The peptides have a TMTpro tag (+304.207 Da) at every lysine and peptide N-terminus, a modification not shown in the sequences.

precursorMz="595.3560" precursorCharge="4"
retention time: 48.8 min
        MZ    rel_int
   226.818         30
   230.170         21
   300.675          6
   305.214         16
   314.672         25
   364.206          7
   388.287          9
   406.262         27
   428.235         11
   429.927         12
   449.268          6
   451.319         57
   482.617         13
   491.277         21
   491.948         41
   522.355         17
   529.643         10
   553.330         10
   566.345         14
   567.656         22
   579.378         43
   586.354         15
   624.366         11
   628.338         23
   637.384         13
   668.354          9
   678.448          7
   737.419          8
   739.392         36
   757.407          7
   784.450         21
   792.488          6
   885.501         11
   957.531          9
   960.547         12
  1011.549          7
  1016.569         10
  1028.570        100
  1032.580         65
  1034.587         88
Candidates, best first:
1. ADHVQKGEINVGAK, probability 0.99
PTMs: only the fixed ones; Molecular formula: C86[13C]21H179N23[15N]6O30; Precursor mass error: +2.1 ppm; Bond coverage: 11 of 13; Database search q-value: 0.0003; Observed mass: 2377.395 Da; Order not shown by the fragments: A1-D2, G7-E8
Labelled peaks:
  305.214 whole tag
  314.672 b3²⁺
  364.206 b4²⁺
  428.235 b5²⁺
  429.927 b6³⁺
  451.319 y1
  491.277 b2
  491.948 b8³⁺
  522.355 y2
  529.643 b9³⁺
  567.656 b10³⁺
  579.378 y3
  628.338 b3
  678.448 y4
  737.419 b8²⁺
  792.488 y5

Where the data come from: Proteolytic enzyme: trypsin. The mass spectrometer used for acquisition was Orbitrap Fusion Lumos.